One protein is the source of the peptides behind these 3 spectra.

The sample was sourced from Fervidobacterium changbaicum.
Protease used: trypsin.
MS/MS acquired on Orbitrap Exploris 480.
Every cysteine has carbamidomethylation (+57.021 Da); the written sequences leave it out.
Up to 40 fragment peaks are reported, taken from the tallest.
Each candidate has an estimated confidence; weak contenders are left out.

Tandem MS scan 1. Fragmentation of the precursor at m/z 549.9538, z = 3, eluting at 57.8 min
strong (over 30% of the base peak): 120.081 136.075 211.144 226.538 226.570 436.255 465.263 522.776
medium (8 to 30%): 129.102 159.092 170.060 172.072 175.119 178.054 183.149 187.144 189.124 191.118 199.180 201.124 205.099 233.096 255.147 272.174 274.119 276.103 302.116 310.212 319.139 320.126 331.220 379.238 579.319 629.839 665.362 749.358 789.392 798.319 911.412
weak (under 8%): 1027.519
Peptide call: GNFATIN[Deamidated]GDIVVDRR
How sure: almost certain, 99%
Fragment annotation: y1 at 175.119 | y2 at 331.220 | y6 2+ at 379.238 | y8 2+ at 465.263 | y9 2+ at 522.776 | y10 2+ at 579.319 | y11 2+ at 629.839 | y12 2+ at 665.362 | b2 at 172.072 | b3 at 319.139 | y9-NH3 at 1027.519 | b3-NH3 at 302.116 | imm. F at 120.081

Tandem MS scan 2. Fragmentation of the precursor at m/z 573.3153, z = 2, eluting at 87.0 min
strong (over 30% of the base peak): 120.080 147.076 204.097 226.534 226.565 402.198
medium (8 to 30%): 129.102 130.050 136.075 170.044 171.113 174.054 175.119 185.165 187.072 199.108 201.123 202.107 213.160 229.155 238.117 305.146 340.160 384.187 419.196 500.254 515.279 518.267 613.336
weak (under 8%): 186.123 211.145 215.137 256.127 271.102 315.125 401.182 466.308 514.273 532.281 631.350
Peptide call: LVGM[Oxidation]TIIPTGQ
How sure: almost certain, 99%
Fragment annotation: y1 at 147.076 | y2 at 204.097 | y3 at 305.146 | y4 at 402.198 | y5 at 515.279 | b2 at 213.160 | b5 at 518.267 | b6 at 631.350 | y1-NH3 at 130.050 | y2-NH3 at 187.072 | y4-H2O at 384.187 | b5-H2O at 500.254 | b6-H2O at 613.336 | a2 at 185.165 | int. PTG-H2O at 238.117 | int. PTG at 256.127 | int. GM[Oxidation]TI at 419.196

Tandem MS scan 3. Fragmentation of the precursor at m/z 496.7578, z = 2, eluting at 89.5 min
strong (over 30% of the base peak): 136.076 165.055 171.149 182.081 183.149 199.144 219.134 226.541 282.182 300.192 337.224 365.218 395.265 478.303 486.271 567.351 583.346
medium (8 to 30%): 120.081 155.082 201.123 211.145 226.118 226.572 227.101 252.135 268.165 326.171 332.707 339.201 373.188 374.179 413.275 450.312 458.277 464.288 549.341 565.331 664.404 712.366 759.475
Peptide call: LPQFPEVY
How sure: almost certain, 98%
Fragment annotation: y1 at 182.081 | b2 at 211.145 | b3 at 339.201 | b4 at 486.271 | b6 at 712.366 | a2 at 183.149 | a4 at 458.277 | int. PEV at 326.171 | int. PQF at 373.188 | imm. F at 120.081 | imm. Y at 136.076

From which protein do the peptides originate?
Probable 2,3-bisphosphoglycerate-independent phosphoglycerate mutase (apgM, A0ABX5QQ66).

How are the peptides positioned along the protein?
GNFATINGDIVVDRR (111-125), LPQFPEVY (236-243), LVGMTIIPTGQ (262-272).

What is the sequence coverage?
Coverage: 34 of 403 residues, 8%.